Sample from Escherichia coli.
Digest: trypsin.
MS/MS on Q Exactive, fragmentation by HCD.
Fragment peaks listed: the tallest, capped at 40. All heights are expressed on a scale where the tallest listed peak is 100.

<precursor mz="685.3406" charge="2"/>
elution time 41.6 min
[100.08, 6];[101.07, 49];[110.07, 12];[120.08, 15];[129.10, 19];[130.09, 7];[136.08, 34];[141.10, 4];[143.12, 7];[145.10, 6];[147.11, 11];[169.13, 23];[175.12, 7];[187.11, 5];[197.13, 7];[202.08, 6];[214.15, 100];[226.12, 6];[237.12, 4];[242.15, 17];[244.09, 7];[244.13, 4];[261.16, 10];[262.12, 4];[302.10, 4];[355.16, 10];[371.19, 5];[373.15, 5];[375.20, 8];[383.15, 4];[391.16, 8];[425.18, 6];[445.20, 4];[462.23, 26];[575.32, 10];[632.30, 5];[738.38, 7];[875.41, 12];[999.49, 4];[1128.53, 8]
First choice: [Carbamidomethyl]-AIENFYISNNK
Match probability: 70%
Measured neutral mass: 1368.667 Da
Peaks accounted for:
[100.08, 6] ?;[101.07, 49] a1;[110.07, 12] ?;[120.08, 15] imm. F;[129.10, 19] y1-H2O;[130.09, 7] y1-NH3;[136.08, 34] imm. Y;[141.10, 4] ?;[143.12, 7] ?;[145.10, 6] ?;[147.11, 11] y1;[169.13, 23] ?;[175.12, 7] ?;[187.11, 5] ?;[197.13, 7] ?;[202.08, 6] internal SN;[214.15, 100] a2;[226.12, 6] ?;[237.12, 4] ?;[242.15, 17] b2;[244.09, 7] internal EN;[244.13, 4] y2-NH3;[261.16, 10] y2;[262.12, 4] internal NF;[302.10, 4] ?;[355.16, 10] ?;[371.19, 5] b3;[373.15, 5] internal ENF-H2O;[375.20, 8] y3;[383.15, 4] ?;[391.16, 8] internal ENF;[425.18, 6] internal NFY;[445.20, 4] y4-NH3;[462.23, 26] y4;[575.32, 10] y5;[632.30, 5] b5;[738.38, 7] y6;[875.41, 12] ?;[999.49, 4] y8;[1128.53, 8] y9